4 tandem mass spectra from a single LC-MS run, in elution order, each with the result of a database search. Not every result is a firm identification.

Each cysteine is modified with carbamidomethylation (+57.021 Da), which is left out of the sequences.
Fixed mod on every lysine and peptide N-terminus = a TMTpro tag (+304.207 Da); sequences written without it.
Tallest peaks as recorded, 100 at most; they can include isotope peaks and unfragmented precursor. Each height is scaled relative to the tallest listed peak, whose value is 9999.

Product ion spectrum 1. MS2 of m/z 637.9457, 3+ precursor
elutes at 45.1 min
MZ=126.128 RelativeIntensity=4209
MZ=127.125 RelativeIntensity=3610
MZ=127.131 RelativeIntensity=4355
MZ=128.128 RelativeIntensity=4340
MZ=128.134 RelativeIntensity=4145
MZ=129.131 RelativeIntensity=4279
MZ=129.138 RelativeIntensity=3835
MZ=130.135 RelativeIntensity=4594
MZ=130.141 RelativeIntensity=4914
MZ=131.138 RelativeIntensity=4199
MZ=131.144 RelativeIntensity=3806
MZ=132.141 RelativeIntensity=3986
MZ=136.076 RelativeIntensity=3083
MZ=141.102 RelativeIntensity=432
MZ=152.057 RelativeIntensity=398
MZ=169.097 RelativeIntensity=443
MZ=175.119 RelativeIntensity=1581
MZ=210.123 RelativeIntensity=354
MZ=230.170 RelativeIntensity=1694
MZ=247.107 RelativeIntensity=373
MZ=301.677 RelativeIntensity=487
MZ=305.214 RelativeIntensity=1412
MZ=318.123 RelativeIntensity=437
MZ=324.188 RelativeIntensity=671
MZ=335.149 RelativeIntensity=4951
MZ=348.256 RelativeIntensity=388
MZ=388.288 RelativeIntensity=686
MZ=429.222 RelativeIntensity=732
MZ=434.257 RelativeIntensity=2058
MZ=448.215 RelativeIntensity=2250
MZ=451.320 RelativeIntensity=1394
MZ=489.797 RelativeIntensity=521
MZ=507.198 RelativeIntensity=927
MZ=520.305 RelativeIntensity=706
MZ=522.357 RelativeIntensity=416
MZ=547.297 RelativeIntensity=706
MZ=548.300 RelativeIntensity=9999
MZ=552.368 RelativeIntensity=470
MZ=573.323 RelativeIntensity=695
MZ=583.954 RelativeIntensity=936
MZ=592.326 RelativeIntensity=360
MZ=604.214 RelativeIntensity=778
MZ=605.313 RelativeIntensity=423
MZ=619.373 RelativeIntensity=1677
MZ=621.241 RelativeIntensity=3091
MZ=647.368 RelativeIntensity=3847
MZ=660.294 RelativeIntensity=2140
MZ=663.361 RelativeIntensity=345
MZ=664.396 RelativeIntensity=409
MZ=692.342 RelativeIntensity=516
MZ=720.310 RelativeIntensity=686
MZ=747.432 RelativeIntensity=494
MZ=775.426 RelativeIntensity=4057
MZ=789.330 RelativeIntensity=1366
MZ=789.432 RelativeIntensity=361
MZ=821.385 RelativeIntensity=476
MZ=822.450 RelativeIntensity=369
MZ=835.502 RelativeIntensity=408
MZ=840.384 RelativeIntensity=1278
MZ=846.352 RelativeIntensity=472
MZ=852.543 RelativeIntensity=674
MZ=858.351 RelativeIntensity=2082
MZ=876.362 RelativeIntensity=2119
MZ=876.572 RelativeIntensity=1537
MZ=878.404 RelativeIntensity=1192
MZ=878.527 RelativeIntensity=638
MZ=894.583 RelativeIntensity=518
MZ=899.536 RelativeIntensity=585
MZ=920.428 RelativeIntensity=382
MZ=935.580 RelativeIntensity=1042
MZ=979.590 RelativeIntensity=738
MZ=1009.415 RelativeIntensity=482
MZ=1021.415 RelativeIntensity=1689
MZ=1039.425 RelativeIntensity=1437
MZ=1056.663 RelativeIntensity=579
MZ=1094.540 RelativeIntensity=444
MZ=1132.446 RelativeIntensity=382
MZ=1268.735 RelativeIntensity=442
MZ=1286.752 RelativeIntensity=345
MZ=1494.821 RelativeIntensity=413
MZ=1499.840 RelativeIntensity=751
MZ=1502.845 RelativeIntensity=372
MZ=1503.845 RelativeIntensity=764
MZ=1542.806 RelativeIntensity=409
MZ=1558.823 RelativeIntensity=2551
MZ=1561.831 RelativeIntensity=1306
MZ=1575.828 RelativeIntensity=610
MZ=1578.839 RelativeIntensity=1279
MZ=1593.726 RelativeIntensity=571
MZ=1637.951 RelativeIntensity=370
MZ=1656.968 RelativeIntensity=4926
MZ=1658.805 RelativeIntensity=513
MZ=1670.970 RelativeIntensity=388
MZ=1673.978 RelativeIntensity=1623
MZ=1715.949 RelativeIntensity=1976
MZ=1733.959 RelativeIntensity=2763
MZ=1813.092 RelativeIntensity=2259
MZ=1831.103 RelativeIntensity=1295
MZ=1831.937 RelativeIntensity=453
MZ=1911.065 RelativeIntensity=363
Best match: ENVQYSS[+79.9663]VNGDCR (confidence 0.60); ENVQYS[+79.9663]SVNGDCR (confidence 0.40)
The site of the modification is ambiguous.
Peaks accounted for under the best match: 126.13 reporter, 127.13 reporter, 127.13 reporter, 128.13 reporter, 128.13 reporter, 129.13 reporter, 129.14 reporter, 130.14 reporter, 130.14 reporter, 131.14 reporter, 131.14 reporter, 132.14 reporter, 136.08 imm Y, 175.12 y1, 305.21 cleaved tag, 318.12 y2-NH3, 335.15 y2, 434.26 b1, 507.20 y4, 520.31 a2, 548.30 b2, 604.21 y5-NH3, 619.37 a3, 621.24 y5, 647.37 b3, 720.31 y6, 747.43 a4, 775.43 b4, 789.33 y7-H3PO4, 876.36 y8-H3PO4, 1039.43 y9-H3PO4, 1094.54 b7-H3PO4

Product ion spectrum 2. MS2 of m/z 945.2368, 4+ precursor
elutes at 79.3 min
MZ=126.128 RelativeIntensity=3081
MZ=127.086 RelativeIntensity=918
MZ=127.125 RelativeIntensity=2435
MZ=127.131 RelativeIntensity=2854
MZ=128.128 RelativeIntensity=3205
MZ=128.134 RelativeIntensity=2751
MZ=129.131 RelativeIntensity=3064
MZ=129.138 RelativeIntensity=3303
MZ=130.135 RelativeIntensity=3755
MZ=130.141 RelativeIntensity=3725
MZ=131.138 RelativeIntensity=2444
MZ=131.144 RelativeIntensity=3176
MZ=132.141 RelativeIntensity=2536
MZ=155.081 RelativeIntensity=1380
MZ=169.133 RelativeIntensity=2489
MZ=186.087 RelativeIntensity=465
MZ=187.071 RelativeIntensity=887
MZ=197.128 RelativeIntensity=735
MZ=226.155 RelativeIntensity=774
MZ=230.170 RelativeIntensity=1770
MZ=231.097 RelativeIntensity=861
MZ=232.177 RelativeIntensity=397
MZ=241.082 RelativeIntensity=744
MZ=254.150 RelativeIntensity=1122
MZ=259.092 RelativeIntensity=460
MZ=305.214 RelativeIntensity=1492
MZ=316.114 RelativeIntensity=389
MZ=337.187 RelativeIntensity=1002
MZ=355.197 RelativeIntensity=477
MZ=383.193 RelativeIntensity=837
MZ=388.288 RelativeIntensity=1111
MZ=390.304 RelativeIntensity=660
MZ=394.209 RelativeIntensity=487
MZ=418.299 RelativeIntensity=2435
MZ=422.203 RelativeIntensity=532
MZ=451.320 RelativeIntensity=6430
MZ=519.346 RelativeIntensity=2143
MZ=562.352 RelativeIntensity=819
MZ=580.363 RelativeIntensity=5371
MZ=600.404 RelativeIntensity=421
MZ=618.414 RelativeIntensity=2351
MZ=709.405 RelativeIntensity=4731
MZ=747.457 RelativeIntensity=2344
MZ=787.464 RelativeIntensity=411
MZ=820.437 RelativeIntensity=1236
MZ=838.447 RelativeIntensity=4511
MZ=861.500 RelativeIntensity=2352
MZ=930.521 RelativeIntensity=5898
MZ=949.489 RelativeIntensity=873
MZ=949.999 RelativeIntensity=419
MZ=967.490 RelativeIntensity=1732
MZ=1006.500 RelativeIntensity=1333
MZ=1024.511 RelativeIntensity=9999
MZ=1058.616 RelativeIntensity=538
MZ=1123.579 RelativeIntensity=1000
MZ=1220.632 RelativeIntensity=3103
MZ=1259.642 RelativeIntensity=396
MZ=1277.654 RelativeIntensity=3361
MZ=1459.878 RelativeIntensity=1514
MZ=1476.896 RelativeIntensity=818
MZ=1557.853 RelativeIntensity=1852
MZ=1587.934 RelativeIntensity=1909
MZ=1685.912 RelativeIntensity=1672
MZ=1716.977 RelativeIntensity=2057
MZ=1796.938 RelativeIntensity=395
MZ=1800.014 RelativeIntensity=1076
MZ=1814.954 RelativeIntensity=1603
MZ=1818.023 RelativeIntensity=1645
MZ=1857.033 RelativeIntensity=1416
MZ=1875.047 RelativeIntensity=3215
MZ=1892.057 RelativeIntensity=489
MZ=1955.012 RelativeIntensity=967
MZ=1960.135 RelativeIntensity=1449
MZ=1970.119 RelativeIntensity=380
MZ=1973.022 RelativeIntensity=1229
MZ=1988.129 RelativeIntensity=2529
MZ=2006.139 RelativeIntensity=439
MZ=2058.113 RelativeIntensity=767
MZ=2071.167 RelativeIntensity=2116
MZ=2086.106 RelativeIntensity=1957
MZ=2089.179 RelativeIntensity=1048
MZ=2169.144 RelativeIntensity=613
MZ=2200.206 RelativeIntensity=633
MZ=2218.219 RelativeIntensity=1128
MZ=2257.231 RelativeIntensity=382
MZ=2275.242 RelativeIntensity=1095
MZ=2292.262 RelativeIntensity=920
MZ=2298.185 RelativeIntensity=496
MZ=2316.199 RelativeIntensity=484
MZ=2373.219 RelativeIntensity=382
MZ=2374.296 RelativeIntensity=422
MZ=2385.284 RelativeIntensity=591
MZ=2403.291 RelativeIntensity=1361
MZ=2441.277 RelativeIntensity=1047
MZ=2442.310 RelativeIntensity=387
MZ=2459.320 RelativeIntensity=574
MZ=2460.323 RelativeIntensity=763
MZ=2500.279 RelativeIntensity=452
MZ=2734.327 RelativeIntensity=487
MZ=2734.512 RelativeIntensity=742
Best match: LTVENS[+79.9663]PKQETGITEGQGPVGEEEEK (confidence 0.99)
Molecular formula: C140[13C]21H265N34[15N]6O60P
Peaks accounted for: 126.13 reporter, 127.09 GP-CO internal, 127.13 reporter, 127.13 reporter, 128.13 reporter, 128.13 reporter, 129.13 reporter, 129.14 reporter, 130.14 reporter, 130.14 reporter, 131.14 reporter, 131.14 reporter, 132.14 reporter, 155.08 GP internal, 169.13 PV-CO internal, 186.09 GQ internal, 187.07 EG internal, 197.13 PV internal, 231.10 ET internal, 241.08 EE-H2O internal, 254.15 GPV internal, 259.09 EE internal, 305.21 cleaved tag, 316.11 GEE internal, 383.19 PVGE internal, 390.30 a1, 418.30 b1, 451.32 y1, 519.35 b2, 562.35 y2-H2O, 580.36 y2, 600.40 b3-H2O, 618.41 b3, 709.41 y3, 747.46 b4, 787.46 PKQE internal, 820.44 y4-H2O, 838.45 y4, 861.50 b5, 930.52 b6-H3PO4, 967.49 y5, 1006.50 y6-H2O, 1024.51 y6, 1123.58 y7, 1220.63 y8, 1259.64 y9-H2O, 1277.65 y9, 1459.88 b8-H3PO4, 1557.85 b8, 1587.93 b9-H3PO4, 1685.91 b9, 1716.98 b10-H3PO4, 1796.94 b10-H2O, 1814.95 b10, 1818.02 b11-H3PO4, 1875.05 b12-H3PO4, 1955.01 b12-H2O, 1973.02 b12, 1988.13 b13-H3PO4, 2058.11 a13, 2086.11 b13, 2089.18 b14-H3PO4, 2169.14 b14-H2O, 2218.22 b15-H3PO4, 2275.24 b16-H3PO4, 2298.19 b15-H2O, 2316.20 b15, 2373.22 b16, 2403.29 b17-H3PO4

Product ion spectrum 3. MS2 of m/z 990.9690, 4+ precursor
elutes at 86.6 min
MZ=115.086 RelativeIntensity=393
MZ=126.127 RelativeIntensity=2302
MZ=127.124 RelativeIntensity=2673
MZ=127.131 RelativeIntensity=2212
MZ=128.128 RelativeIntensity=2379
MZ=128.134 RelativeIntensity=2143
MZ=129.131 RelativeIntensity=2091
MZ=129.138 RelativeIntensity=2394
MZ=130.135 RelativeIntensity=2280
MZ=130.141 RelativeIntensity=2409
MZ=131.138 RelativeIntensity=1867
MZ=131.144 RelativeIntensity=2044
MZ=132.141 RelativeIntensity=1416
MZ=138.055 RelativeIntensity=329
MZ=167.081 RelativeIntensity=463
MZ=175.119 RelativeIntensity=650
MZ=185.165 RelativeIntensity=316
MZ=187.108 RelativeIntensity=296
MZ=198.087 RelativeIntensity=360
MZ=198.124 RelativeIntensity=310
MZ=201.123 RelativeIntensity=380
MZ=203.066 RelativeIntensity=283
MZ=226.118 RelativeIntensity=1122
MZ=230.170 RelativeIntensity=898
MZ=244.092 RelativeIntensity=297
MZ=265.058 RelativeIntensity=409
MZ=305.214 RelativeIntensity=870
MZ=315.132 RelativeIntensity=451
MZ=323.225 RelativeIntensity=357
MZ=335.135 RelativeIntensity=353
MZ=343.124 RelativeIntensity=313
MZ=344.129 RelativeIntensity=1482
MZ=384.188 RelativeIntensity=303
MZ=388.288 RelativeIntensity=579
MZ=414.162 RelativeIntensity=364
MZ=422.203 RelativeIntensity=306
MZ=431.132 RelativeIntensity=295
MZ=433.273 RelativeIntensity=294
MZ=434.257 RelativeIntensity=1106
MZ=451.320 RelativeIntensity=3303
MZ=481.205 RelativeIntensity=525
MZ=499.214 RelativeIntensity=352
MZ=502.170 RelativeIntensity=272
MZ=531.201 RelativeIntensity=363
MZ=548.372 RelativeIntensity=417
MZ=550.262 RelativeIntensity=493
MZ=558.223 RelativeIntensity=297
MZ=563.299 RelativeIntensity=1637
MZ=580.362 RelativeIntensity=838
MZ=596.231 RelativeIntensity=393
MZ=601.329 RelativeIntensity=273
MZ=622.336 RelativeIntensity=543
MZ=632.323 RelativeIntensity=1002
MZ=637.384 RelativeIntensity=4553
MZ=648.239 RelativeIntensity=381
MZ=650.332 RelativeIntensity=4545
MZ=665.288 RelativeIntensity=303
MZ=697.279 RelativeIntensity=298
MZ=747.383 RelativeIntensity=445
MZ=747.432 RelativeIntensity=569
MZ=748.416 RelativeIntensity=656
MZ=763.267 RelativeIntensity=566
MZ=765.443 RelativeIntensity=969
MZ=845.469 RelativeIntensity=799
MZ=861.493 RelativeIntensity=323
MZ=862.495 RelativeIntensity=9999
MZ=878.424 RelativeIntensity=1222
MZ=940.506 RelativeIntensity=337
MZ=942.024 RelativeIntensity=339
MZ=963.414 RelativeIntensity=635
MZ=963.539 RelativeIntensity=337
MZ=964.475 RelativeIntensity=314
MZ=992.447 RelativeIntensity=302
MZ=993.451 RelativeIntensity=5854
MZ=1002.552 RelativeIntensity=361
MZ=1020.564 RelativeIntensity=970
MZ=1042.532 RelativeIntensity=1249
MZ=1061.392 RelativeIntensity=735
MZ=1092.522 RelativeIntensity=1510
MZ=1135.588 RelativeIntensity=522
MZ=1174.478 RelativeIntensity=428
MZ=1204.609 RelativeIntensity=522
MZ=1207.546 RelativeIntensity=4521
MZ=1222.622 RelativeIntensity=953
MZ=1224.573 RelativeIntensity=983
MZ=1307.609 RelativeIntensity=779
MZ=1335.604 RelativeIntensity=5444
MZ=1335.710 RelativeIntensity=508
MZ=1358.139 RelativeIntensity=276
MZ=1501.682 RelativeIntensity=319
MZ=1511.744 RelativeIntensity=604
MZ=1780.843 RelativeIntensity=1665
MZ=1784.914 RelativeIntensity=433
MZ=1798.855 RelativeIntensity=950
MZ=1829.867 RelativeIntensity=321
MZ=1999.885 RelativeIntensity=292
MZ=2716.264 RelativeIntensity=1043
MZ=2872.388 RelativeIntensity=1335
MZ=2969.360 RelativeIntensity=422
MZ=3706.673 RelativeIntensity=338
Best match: EESPMDVDQPS[+79.9663]PSAQDTQSIVISDGTPQGEK (confidence 0.65); EESPMDVDQPSPS[+79.9663]AQDTQSIVISDGTPQGEK (confidence 0.20); EESPMDVDQPSPSAQDTQS[+79.9663]IVISDGTPQGEK (confidence 0.10)
The site of the modification is ambiguous.
Peaks accounted for under the best match: 126.13 reporter, 127.12 reporter, 127.13 reporter, 128.13 reporter, 128.13 reporter, 129.13 reporter, 129.14 reporter, 130.14 reporter, 130.14 reporter, 131.14 reporter, 131.14 reporter, 132.14 reporter, 198.12 QP-CO internal, 201.12 SI internal, 203.07 SD internal, 226.12 QP internal, 244.09 DQ internal, 265.06 PS[+79.9663] internal, 305.21 cleaved tag, 315.13 AQD internal, 344.13 PMD internal, 384.19 PSAQ internal, 434.26 b1, 451.32 y1, 499.21 PSAQD internal, 558.22 PMDVD internal, 563.30 b2, 580.36 y2, 622.34 a3, 632.32 b3-H2O, 637.38 y3, 648.24 PS[+79.9663]PSAQ internal, 650.33 b3, 747.38 b4, 747.43 y4-H2O, 748.42 y4-NH3, 765.44 y4, 845.47 y5-NH3, 862.50 y5, 878.42 b5, 963.54 y6, 993.45 b6, 1002.55 y7-H2O, 1020.56 y7, 1092.52 b7, 1135.59 y8, 1204.61 y9-H2O, 1207.55 b8, 1222.62 y9, 1307.61 a9, 1335.60 b9, 1335.71 y10, 1501.68 b11-H3PO4, 1999.89 b16-H3PO4

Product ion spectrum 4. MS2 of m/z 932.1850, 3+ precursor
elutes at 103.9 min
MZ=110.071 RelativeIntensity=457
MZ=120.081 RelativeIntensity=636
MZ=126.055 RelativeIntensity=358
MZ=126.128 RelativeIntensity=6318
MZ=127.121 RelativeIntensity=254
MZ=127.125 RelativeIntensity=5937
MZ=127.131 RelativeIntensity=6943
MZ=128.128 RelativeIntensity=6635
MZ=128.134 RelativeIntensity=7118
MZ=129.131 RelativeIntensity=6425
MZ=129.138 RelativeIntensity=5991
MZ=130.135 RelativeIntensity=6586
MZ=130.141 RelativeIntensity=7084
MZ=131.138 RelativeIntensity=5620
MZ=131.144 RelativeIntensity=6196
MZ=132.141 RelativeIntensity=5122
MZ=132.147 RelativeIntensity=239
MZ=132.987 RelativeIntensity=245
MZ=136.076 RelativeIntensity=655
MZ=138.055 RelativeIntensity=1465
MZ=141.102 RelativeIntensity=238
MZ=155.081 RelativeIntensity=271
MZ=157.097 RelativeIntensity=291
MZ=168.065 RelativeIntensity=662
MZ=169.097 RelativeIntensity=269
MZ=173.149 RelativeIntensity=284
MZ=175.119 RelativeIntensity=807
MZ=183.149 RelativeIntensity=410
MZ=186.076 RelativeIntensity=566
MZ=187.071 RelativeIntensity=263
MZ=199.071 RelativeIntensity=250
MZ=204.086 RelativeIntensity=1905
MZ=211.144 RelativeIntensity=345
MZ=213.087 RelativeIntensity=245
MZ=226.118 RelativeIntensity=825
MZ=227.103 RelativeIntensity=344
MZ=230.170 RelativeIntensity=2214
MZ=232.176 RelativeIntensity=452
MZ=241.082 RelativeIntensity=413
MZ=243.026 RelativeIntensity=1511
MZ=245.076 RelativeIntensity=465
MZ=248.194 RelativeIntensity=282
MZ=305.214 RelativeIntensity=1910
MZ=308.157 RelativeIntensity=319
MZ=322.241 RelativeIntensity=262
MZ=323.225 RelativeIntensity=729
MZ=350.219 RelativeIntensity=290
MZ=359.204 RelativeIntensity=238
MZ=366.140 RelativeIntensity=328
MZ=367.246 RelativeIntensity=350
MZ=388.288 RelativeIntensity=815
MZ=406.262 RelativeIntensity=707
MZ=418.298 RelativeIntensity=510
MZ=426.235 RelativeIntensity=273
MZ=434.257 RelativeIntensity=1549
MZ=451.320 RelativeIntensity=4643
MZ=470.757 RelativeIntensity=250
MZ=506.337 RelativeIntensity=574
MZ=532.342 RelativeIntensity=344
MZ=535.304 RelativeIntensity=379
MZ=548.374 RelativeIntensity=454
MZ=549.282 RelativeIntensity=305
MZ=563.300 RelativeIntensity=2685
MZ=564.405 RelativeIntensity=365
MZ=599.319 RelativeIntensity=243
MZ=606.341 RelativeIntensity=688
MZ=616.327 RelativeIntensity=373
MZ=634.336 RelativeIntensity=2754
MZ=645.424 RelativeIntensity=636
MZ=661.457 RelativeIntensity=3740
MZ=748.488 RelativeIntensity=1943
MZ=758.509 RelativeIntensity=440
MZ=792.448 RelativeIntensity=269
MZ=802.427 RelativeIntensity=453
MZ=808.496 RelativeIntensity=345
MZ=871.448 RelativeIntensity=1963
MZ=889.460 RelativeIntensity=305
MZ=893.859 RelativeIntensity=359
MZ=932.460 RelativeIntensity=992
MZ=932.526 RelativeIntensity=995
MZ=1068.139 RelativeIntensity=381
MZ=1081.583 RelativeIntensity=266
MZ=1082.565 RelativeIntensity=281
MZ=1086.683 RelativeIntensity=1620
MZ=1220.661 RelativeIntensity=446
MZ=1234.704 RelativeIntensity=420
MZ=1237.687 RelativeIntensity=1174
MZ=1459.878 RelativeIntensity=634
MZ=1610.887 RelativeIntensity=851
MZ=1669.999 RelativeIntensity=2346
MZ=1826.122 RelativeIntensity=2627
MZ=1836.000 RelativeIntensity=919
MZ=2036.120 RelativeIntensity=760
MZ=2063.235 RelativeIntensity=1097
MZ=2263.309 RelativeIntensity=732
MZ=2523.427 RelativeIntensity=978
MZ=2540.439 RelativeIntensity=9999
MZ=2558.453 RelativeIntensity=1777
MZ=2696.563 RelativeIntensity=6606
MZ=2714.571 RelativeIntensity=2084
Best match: EEAPAS[+79.9663]PLRPLYPQISPLK (confidence 0.99)
Molecular formula: C113[13C]14H207N26[15N]4O37P
Peaks accounted for: 126.13 reporter, 127.12 reporter, 127.13 reporter, 127.13 reporter, 128.13 reporter, 128.13 reporter, 129.13 reporter, 129.14 reporter, 130.14 reporter, 130.14 reporter, 131.14 reporter, 131.14 reporter, 132.14 reporter, 132.15 reporter, 136.08 imm Y, 305.21 cleaved tag, 367.25 PLR internal, 406.26 a1, 426.24 PQIS internal, 434.26 b1, 451.32 y1, 535.30 a2, 563.30 b2, 564.41 y2, 599.32 PLYPQ internal, 606.34 a3, 616.33 b3-H2O, 634.34 b3, 661.46 y3, 748.49 y4, 802.43 b5, 808.50 y11++, 871.45 b6-H3PO4, 1081.58 b8-H3PO4, 1086.68 y7, 1237.69 b9-H3PO4, 1459.88 y10, 1610.89 b12-H3PO4, 1826.12 y13, 1836.00 b14-H3PO4, 2036.12 b16-H3PO4, 2063.24 y16-H3PO4, 2263.31 y18-H3PO4

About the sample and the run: The sample analysed here came from Mus musculus. The study asks whether the phosphatases Phlpp1 and Phlpp2 regulate endochondral ossification and how their loss changes chondrocyte signaling. Chondrocytes from wild type, Phlpp1-/-, Phlpp2-/- and Phlpp1/2 double knockout mice were profiled by TMTpro-multiplexed total and phospho-proteomics, alongside transcriptomics. The sample: material: chondrocytes; extract: phosphopeptide enriched (Fe-NTA); fraction: 05. Proteins were subjected to digestion with trypsin. The mass spectrometer used for acquisition was Orbitrap Fusion Lumos.